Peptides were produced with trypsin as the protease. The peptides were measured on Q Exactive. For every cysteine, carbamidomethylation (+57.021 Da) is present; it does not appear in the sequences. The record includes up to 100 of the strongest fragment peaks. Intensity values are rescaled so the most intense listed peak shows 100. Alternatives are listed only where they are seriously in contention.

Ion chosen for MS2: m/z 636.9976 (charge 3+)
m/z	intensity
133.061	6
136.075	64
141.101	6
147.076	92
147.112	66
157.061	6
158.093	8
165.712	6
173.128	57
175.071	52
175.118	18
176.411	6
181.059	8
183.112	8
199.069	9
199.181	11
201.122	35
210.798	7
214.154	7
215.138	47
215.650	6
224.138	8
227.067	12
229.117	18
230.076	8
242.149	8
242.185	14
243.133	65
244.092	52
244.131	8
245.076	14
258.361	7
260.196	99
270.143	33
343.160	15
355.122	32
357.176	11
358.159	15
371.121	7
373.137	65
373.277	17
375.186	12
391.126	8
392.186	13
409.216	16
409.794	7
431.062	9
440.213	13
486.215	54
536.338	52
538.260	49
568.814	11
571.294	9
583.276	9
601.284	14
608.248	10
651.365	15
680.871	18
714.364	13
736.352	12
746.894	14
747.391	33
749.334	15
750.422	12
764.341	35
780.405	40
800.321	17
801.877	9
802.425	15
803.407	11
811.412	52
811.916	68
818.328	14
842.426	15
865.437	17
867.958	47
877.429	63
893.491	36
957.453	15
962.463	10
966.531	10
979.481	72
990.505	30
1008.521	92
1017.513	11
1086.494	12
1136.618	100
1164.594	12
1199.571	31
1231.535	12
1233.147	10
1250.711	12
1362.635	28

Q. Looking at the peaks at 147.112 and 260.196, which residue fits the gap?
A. Peak-to-peak difference 113.084; matches leucine or isoleucine (L/I), residue mass 113.084.

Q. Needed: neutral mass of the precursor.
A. 1907.971 Da = 3 × (m/z − 1.00728).

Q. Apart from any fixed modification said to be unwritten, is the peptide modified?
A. No, nothing to report.

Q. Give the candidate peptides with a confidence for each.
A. SSLEDQIKDLEDYIIK, probability 99%

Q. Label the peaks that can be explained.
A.
ion	m/z
immonium Y	136.075
a2	147.076
y1	147.112
b2-H2O	157.061
int SL-CO	173.128
b2	175.071
int SL-H2O	183.112
int SL	201.122
int QI-CO	214.154
int LE-CO	215.138
int ED-H2O	227.067
int DL	229.117
int QI	242.149
y2-H2O	242.185
int LE	243.133
int DQ	244.092
int ED	245.076
y2	260.196
b3-H2O	270.143
int EDQ-H2O	355.122
int DQI	357.176
int LED	358.159
int EDQ	373.137
y3	373.277
int LEDQ	486.215
y4	536.338
y9++	568.814
y5	651.365
y11-NH3++	680.871
y12++	746.894
y6	780.405
y13-H2O++	802.425
y13++	811.412
y13++ isotope	811.916
y14++	867.958
y7	893.491
y8-H2O	990.505
y8	1008.521
y9	1136.618

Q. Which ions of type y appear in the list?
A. y1, y2, y3, y4, y5, y6, y7, y8, y9, y12, y13 and y14.

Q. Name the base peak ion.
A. The peak at m/z 1136.618 comes from y9, that is, the last 9 residues (KDLEDYIIK), charge 1+.

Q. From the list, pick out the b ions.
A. b2.

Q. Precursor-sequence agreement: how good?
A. The expected m/z is 636.9982, making the error -1.0 ppm.